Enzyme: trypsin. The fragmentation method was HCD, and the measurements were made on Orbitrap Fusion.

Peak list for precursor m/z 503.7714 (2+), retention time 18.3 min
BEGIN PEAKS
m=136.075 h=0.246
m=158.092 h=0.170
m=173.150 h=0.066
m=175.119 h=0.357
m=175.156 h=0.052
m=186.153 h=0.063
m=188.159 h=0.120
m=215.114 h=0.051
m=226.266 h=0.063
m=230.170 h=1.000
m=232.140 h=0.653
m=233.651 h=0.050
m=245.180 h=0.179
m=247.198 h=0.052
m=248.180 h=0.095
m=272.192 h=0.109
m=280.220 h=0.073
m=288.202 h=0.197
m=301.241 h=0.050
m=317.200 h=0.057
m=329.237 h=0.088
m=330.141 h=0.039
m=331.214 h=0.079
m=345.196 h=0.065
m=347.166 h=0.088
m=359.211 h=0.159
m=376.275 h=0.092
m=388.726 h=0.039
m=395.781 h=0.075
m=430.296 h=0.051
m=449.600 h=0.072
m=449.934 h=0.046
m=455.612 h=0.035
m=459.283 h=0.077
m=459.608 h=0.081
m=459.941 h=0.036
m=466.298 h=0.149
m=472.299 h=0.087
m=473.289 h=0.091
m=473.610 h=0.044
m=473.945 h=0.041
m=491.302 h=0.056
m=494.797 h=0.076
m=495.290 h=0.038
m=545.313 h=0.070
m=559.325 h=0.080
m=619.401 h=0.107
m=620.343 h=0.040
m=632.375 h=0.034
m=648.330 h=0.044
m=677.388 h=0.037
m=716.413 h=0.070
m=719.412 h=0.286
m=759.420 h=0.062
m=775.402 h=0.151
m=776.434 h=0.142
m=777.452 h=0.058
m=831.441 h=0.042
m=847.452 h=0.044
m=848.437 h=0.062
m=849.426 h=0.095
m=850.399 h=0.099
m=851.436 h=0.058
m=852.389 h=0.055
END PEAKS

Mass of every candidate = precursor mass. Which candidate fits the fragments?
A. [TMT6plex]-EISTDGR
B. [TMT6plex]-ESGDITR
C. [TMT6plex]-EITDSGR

[TMT6plex]-EISTDGR, choice A. Matched b and y ion counts: 8 for A, 3 for B and 6 for C.

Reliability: 99%
Peak assignments: 158.092 = y(1)-NH3, 175.119 = y(1), 215.114 = y(2)-NH3, 230.170 = intact tag, 232.140 = y(2), 330.141 = y(3)-NH3, 331.214 = a(1), 347.166 = y(3), 359.211 = b(1), 472.299 = b(2), 559.325 = b(3), 648.330 = y(6), 775.402 = b(5)